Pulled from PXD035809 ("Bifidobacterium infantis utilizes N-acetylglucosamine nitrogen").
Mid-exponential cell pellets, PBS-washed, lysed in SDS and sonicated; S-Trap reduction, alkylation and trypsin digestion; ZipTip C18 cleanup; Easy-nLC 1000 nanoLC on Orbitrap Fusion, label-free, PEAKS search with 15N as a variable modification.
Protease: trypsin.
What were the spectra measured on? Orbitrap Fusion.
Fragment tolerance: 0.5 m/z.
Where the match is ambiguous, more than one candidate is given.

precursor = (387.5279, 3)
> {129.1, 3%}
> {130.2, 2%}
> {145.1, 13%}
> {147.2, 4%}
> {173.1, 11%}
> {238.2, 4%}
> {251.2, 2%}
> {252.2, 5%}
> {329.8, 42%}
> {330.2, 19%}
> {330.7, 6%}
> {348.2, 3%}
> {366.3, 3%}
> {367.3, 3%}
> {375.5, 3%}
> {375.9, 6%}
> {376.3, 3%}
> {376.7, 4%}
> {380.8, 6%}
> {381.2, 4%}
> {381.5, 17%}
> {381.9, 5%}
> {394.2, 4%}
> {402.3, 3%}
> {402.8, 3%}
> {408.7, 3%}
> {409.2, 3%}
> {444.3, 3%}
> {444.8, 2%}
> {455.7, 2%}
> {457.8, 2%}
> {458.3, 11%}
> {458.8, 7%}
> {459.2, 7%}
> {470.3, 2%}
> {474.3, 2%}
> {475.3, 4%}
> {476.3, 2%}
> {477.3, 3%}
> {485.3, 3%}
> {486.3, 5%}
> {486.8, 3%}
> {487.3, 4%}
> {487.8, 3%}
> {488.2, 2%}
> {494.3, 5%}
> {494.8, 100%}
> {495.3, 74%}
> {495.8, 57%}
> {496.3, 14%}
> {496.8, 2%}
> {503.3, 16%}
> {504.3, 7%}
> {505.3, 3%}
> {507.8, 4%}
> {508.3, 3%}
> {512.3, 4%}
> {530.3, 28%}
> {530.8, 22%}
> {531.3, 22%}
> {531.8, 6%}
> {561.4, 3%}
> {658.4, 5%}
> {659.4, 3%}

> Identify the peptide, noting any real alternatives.
TAGQHYENLK, 0.99

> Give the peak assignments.
y1-H2O = 129.1 | a2 = 145.1 | y1 = 147.2 | b2 = 173.1 | b6²⁺ = 329.8 | precursor-H2O³⁺ = 381.5 | y6²⁺ = 402.3 | y4-H2O = 485.3 | y8²⁺ = 494.8 | b5 = 495.3 | y4 = 503.3 | y4+i = 504.3 | y9²⁺ = 530.3

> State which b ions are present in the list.
b2, b5 and b6.